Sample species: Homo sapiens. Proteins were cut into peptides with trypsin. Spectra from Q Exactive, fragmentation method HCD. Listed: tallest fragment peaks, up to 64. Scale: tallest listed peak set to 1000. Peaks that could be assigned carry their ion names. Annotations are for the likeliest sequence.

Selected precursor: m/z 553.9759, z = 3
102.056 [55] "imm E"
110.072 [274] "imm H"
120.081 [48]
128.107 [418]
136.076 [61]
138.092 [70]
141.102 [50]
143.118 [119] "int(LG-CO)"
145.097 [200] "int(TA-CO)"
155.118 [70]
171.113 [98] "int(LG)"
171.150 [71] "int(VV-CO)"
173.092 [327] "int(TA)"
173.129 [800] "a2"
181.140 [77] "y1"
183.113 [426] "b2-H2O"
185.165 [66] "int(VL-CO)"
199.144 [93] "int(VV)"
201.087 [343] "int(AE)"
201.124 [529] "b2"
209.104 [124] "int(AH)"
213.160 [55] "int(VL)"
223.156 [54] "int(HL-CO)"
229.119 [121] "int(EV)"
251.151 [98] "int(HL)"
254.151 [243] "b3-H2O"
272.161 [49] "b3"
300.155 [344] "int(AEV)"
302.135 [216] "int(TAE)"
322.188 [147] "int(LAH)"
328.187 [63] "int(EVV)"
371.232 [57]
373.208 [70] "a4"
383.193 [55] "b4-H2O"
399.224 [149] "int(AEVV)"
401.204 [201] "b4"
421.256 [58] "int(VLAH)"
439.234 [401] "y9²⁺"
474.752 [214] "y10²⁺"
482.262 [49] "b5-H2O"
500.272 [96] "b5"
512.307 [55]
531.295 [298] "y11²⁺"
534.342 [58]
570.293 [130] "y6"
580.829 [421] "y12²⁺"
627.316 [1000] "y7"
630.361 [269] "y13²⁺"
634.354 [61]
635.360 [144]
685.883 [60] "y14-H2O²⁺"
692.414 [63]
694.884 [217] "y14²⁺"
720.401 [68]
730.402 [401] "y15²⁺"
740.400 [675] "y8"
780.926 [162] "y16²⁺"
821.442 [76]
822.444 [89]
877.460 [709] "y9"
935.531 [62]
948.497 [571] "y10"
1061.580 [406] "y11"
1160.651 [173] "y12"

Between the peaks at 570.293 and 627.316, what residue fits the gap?
Gap of 57.023 observed, consistent with residue mass 57.021 for glycine (G).

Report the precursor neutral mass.
1658.906 Da, from (m/z − 1.00728) × 3.

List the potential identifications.
VTAEVVLAHLGGGSTSR(+6)
Reliability: very strong

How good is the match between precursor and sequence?
From the calculated m/z, 553.9755, an error of +0.7 ppm follows.

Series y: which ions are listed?
y1, y6, y7, y8, y9, y10, y11, y12, y13, y14, y15 and y16.

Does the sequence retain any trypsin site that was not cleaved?
No, none.

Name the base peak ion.
At m/z 627.316 the ion is y7, which denotes the last 7 residues (GGGSTSR), charge 1+.